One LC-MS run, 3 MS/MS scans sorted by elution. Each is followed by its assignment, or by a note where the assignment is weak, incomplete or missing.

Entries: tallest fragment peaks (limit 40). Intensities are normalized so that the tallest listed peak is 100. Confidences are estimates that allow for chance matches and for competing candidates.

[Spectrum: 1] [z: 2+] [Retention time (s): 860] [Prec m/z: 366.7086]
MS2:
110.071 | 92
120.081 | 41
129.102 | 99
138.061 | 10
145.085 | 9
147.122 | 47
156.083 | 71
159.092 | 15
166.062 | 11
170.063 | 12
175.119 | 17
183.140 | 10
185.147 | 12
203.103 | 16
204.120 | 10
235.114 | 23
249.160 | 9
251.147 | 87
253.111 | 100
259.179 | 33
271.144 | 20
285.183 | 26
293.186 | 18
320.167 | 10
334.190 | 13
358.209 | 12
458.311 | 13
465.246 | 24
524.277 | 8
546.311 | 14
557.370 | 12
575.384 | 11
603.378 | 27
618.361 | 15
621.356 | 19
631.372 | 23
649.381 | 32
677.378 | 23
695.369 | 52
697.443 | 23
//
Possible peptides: none found

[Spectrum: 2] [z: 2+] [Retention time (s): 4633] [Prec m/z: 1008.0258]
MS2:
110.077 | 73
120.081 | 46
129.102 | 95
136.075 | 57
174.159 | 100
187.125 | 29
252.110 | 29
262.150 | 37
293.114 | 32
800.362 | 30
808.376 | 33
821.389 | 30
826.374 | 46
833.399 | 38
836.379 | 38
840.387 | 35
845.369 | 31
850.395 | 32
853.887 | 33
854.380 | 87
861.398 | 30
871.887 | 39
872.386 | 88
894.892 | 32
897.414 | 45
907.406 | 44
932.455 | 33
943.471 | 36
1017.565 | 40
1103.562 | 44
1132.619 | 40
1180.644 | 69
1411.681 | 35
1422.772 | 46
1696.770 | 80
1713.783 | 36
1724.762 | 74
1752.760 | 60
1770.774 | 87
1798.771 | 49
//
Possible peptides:
1) YEEGIELYDEVVLITTK isolated at M+1 | low
Matched peaks: {"129.102": "y_1-H2O", "1180.644": "y_10", "136.075": "immonium Y", "1422.772": "y_12", "1017.565": "y_9", "293.114": "b_2"}

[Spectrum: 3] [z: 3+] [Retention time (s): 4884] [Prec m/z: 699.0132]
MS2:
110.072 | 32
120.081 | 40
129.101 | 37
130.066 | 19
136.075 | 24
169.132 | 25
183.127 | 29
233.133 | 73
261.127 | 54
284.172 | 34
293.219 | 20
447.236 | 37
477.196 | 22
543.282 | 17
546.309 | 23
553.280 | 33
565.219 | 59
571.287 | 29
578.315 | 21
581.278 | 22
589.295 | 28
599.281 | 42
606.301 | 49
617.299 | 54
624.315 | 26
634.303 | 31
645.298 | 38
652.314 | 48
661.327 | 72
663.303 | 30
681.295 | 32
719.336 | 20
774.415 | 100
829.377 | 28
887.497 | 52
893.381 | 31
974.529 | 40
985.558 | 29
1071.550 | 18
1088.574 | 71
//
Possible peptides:
1) M[+15.9949]LTDLECAINSLIDVYHK isolated at M+1 | high
Molecular formula: C91H148N22O30S2
Matched peaks: {"774.415": "y_6", "233.133": "a_2", "661.327": "y_5", "1088.574": "y_9", "261.127": "b_2", "887.497": "y_7", "974.529": "y_8", "129.101": "y_1-H2O", "447.236": "y_3", "284.172": "y_2", "110.072": "immonium H", "893.381": "b_8", "829.377": "b_8-CH4SO", "136.075": "immonium Y", "546.309": "y_4", "477.196": "b_4", "719.336": "b_6", "1071.550": "y_9-NH3"}

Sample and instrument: Digestion of the proteins employed trypsin.